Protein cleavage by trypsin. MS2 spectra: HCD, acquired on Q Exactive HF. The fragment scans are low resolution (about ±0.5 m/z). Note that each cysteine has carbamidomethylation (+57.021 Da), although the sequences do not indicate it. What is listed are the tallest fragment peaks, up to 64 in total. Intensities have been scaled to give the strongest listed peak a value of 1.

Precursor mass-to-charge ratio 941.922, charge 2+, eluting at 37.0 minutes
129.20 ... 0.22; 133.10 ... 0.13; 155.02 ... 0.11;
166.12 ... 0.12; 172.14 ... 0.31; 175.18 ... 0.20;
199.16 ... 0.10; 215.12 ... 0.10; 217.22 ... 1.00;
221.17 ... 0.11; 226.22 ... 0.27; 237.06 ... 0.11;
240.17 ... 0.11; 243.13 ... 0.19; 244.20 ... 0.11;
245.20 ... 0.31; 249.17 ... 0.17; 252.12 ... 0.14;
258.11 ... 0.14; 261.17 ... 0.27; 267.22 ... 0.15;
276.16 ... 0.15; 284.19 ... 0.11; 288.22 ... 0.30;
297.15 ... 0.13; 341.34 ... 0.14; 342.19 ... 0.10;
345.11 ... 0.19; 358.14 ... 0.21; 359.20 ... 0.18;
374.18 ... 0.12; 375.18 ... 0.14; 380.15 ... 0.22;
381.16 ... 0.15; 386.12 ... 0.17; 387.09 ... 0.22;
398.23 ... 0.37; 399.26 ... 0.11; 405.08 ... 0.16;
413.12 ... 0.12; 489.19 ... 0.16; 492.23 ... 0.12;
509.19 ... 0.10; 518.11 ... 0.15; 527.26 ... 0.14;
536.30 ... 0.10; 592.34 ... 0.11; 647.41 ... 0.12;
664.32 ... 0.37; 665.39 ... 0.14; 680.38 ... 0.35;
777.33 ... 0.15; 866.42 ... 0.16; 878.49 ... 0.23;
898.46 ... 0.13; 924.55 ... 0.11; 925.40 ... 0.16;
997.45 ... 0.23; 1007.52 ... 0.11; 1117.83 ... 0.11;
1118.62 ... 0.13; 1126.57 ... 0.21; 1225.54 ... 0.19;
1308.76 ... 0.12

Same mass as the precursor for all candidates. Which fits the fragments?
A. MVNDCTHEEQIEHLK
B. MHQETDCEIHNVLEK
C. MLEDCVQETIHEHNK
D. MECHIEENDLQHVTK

Candidate C: MLEDCVQETIHEHNK. Totals of matched b and y ions: 1 for A, 1 for B, 10 for C and 1 for D.

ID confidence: firm
Matched peaks: 129.20 is y1-H2O | 217.22 is a2 | 243.13 is y2-H2O | 245.20 is b2 | 261.17 is y2 | 374.18 is b3 | 380.15 is y3-H2O | 398.23 is y3 | 399.26 is y3 isotope | 489.19 is b4 | 527.26 is y4 | 664.32 is y5 | 665.39 is y5 isotope | 777.33 is y6 | 878.49 is y7 | 1007.52 is y8